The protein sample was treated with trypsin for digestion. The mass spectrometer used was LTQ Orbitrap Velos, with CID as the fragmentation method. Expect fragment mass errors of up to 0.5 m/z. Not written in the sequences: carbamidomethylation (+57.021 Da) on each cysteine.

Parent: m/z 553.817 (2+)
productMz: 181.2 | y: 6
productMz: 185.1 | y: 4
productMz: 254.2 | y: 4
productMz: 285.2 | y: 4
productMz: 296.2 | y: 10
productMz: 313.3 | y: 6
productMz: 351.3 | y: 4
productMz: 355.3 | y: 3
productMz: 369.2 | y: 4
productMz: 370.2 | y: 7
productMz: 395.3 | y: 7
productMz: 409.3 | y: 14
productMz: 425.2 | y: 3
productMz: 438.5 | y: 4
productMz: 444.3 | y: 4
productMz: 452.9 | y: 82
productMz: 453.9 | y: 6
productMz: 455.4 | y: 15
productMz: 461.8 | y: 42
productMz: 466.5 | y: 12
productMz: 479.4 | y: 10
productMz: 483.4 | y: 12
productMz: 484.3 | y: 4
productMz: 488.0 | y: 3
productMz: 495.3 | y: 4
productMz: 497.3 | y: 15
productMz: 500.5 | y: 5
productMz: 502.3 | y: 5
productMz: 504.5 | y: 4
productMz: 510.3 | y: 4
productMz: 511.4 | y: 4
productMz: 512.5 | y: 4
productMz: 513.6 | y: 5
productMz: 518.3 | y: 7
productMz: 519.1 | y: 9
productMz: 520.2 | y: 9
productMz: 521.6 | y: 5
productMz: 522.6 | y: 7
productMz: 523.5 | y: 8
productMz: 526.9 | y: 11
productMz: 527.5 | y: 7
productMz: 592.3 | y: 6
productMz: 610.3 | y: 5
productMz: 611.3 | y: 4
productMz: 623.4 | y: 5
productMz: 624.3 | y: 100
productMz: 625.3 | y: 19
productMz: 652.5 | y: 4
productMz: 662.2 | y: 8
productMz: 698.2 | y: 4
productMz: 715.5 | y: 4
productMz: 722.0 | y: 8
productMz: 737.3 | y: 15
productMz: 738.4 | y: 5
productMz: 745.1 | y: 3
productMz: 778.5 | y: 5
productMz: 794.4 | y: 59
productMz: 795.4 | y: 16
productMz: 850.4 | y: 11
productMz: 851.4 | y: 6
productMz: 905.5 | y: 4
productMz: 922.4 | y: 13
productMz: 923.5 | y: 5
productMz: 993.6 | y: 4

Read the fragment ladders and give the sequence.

Converting the precursor at m/z 553.817 (2+) to neutral mass gives 1105.619 Da.

y series, reading in from the C-terminus, initial value water plus a proton (19.018):
y(n) 181.2: +162.2 = a gap that this step does not resolve
y(n) 296.2: +115.0 = D
y(n) 409.3: +113.1 = L/I
y(n) 624.3: +215.0 = a gap that fits K/Q + S, or N + T (order open)
y(n) 737.3: +113.0 = L/I
y(n) 794.4: +57.1 = G
y(n) 922.4: +128.0 = K/Q
y(n) 993.6: +71.2 = A
The whole peptide (MH+) lies 113.0 above the last y ion, matching L/I

b series from the N-terminal end, starting value H+ (1.007):
b2 185.1: +184.1 = a gap that fits A + L/I, or P + S (order open)
b4 370.2: +185.1 = a gap that fits A + N, or G + K/Q (order open)
b5 483.4: +113.2 = L/I

Result: LA(K/Q)GL[gap 215.0]LD[gap 162.2], incomplete where a mass is shown. Each L may be isoleucine.

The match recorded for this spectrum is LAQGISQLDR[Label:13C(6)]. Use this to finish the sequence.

SQ accounts for the 215.0 gap (calc. 215.091).
R[Label:13C(6)] accounts for the 162.2 gap (calc. 162.121).
The whole peptide comes to 1105.619 Da, against 1105.619 measured.

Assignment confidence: 99%
Fragment annotation:
181.2	y1
185.1	b2
285.2	a3
296.2	y2
369.2	y6++
370.2	b4
409.3	y3
452.9	y8-H2O++
461.8	y8++
483.4	b5
484.3	b5 isotope
497.3	y9++
520.2	y4-NH3
624.3	y5
625.3	y5 isotope
737.3	y6
738.4	y6 isotope
794.4	y7
795.4	y7 isotope
905.5	y8-NH3
922.4	y8
923.5	y8 isotope
993.6	y9